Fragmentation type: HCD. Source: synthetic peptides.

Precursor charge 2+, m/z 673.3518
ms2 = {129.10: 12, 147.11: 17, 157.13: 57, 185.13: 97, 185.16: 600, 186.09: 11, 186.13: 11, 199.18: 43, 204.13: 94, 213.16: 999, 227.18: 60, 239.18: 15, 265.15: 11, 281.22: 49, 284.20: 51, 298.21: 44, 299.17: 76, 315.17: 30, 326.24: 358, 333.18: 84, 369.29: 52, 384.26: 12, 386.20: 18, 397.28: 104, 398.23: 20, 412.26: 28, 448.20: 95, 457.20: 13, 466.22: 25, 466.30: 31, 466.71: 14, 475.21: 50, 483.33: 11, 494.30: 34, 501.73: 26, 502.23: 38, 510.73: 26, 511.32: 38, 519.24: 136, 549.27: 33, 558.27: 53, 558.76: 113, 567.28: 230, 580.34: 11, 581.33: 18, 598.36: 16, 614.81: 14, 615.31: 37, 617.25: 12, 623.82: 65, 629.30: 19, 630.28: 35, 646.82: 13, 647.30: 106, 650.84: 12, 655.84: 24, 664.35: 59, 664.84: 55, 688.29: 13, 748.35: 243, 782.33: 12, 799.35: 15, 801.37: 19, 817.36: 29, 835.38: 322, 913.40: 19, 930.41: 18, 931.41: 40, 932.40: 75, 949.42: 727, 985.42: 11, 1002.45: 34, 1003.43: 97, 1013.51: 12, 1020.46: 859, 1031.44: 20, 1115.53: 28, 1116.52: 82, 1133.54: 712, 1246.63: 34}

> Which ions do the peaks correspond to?
147.11: y1
204.13: y2
333.18: y3
448.20: y4
519.24: y5
647.30: y6
748.35: y7
835.38: y8
949.42: y9
475.21: y9(2+)
1020.46: y10
510.73: y10(2+)
1133.54: y11
567.28: y11(2+)
1246.63: y12
623.82: y12(2+)
213.16: b2
326.24: b3
397.28: b4
511.32: b5
598.36: b6
129.10: y1-H2O
186.13: y2-H2O
315.17: y3-H2O
630.28: y6-NH3
931.41: y9-H2O
932.40: y9-NH3
466.71: y9-NH3(2+)
1002.45: y10-H2O
1003.43: y10-NH3
501.73: y10-H2O(2+)
502.23: y10-NH3(2+)
1115.53: y11-H2O
1116.52: y11-NH3
558.27: y11-H2O(2+)
558.76: y11-NH3(2+)
614.81: y12-H2O(2+)
615.31: y12-NH3(2+)
494.30: b5-NH3
580.34: b6-H2O
581.33: b6-NH3
185.16: a2
369.29: a4
483.33: a5
664.35: precursor-H2O(2+)
664.84: precursor-NH3(2+)
157.13: internal-LA-CO
185.13: internal-LA
186.09: internal-AN
199.18: internal-LL-CO
227.18: internal-LL
298.21: internal-LLA
299.17: internal-LAN
386.20: internal-LANS
412.26: internal-LLAN

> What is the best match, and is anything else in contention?
VLLANSTQADEGK
Confidence: confident

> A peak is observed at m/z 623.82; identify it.
m/z: 623.82 | Ion: y12(2+) | Description: the last 12 residues (LLANSTQADEGK), charge 2+

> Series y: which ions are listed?
y1, y2, y3, y4, y5, y6, y7, y8, y9, y10, y11 and y12.